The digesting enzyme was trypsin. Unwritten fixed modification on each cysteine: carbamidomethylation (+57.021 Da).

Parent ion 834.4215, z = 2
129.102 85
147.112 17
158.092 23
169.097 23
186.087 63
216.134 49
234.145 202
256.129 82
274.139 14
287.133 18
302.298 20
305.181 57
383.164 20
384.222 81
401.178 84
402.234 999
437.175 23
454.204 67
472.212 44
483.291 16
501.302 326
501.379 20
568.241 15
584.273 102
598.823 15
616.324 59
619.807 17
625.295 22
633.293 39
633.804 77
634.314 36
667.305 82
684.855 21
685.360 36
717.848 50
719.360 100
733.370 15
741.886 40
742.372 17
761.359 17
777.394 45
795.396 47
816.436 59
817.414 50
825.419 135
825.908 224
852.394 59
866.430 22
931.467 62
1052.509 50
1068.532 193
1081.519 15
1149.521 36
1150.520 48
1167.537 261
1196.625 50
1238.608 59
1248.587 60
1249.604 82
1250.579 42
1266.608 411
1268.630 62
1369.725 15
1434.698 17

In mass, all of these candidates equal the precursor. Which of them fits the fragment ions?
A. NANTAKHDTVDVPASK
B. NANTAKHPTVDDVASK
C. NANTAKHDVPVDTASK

Choice A (NANTAKHDTVDVPASK).

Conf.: firm
Peak identities: y1 at 147.11, y2 at 234.15, y3 at 305.18, y4 at 402.23, y5 at 501.30, y6 at 616.32, y8 at 816.44, y9 at 931.47, y10 at 1068.53, y11 at 1196.63, y11++ at 598.82, y13++ at 684.86, y14++ at 741.89, y15++ at 777.39, b2 at 186.09, b4 at 401.18, b5 at 472.21, b8 at 852.39, b10 at 1052.51, b11 at 1167.54, b11++ at 584.27, b12 at 1266.61, b12++ at 633.80, b14 at 1434.70, b14++ at 717.85, b15++ at 761.36, y1-H2O at 129.10, y2-H2O at 216.13, y4-H2O at 384.22, y5-H2O at 483.29, y14-NH3++ at 733.37, b4-H2O at 383.16, b5-H2O at 454.20, b7-H2O at 719.36, b11-H2O at 1149.52, b11-NH3 at 1150.52, b12-H2O at 1248.59, b12-NH3++ at 625.30, a2 at 158.09, a12 at 1238.61, prec-H2O++ at 825.42, prec-NH3++ at 825.91, PA internal at 169.10, PAS internal at 256.13, ANT internal at 287.13